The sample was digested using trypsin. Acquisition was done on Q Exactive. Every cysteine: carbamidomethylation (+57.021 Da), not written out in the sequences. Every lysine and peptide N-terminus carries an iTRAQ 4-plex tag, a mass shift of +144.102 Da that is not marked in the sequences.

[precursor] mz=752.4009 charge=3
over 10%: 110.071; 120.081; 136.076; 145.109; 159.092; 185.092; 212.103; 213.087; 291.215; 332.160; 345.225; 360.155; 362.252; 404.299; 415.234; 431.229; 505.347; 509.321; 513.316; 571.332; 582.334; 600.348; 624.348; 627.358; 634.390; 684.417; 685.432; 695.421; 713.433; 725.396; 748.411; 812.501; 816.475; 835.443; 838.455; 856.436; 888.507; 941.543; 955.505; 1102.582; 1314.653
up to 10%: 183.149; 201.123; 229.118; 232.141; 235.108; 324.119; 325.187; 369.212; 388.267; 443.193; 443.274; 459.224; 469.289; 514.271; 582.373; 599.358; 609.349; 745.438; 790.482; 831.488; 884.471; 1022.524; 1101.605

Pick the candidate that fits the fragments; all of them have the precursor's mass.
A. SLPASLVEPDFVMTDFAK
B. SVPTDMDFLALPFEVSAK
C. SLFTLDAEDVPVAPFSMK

A

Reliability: confident
Fragment annotation:
291.215: y1
362.252: y2
509.321: y3
624.348: y4
725.396: y5
856.436: y6
955.505: y7
1102.582: y8
1314.653: y10
232.141: b1
345.225: b2
513.316: b4
600.348: b5
713.433: b6
812.501: b7
941.543: b8
582.334: b5-H2O
695.421: b6-H2O
185.092: internal PD-CO
201.123: internal SL
213.087: internal PD
229.118: internal VE
360.155: internal PDF
369.212: internal LPAS
459.224: internal PDFV
120.081: immonium F
145.109: tag ion